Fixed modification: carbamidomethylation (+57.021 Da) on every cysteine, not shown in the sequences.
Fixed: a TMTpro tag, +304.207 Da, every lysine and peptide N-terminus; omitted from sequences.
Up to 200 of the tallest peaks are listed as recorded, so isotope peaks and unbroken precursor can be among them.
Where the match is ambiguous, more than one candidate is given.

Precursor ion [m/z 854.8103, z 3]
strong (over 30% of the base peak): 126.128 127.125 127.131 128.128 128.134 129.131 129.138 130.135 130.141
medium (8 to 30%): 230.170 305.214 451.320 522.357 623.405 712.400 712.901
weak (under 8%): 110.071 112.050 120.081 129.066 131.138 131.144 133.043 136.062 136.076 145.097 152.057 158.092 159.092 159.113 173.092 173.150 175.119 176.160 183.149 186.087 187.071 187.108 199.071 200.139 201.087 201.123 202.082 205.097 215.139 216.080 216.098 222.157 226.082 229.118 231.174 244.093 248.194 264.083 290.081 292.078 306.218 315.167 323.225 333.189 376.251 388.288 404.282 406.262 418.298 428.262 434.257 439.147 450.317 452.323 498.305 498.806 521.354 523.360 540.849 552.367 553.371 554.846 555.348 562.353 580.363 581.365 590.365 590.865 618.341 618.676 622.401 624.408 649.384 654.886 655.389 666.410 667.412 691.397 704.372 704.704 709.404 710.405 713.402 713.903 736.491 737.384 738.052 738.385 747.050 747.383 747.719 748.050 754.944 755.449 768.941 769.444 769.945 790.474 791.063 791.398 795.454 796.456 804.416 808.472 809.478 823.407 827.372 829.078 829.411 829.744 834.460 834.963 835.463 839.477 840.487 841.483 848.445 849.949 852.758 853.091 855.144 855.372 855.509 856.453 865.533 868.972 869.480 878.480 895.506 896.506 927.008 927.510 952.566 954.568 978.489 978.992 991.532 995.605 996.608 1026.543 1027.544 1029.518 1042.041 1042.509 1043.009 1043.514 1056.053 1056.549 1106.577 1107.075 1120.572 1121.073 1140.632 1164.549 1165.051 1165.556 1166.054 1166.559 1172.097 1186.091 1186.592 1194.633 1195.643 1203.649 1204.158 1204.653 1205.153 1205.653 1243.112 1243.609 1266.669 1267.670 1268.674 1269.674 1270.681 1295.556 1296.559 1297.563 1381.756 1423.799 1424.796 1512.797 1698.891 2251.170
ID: EKELAEDIMSVEEK, probability 99%
Modifications: only the fixed ones
Calculated mass: 2561.4080 Da
Precursor mass error: +0.4 ppm
Share of listed intensity explained: 74%
From protein: Tetratricopeptide repeat protein 19, mitochondrial (TTC19, Q6DKK2)
Protein positions: 216-229
Species: Homo sapiens
Precursor neutral mass: 2561.409 Da
Residues the ladder does not order: K2-E3
Identified fragments: reporter ion (126.128); reporter ion (127.125); reporter ion (127.131); reporter ion (128.128); reporter ion (128.134); reporter ion (129.131); reporter ion (129.138); reporter ion (130.135); reporter ion (130.141); reporter ion (131.138); reporter ion (131.144); intact tag (305.214); intact tag iso1 (306.218); a1 (406.262); b1 (434.257); y1 (451.320); y1 iso1 (452.323); b3^2 (498.305); b3^2 iso1 (498.806); b4^2 (554.846); y2-H2O (562.353); y2 (580.363); y2 iso1 (581.365); b5^2 (590.365); b5^2 iso1 (590.865); b6^2 (654.886); b6^2 iso1 (655.389); y3-H2O (691.397); y3 (709.404); y3 iso1 (710.405); b7^2 (712.400); b7^2 iso1 (712.901); b7^2 iso2 (713.402); b7^2 iso3 (713.903); b8^2 (768.941); b8^2 iso1 (769.444); b8^2 iso2 (769.945); y4 (808.472); y4 iso1 (809.478); b9^2 (834.460); b9^2 iso1 (834.963); b9^2 iso2 (835.463); b10-H2O^2 (868.972); b10-H2O^2 iso1 (869.480); y5-NH3 (878.480); y5 (895.506); y5 iso1 (896.506); b3 (995.605); b3 iso1 (996.608); y6 (1026.543); y6 iso1 (1027.544); b7 (1423.799); b7 iso1 (1424.796)

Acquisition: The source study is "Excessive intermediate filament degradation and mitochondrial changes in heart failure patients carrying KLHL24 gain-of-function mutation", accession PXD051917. organism=Homo sapiens. Proteolysis: trypsin. Fragmentation was carried out by HCD, with Orbitrap Exploris 480 as the instrument.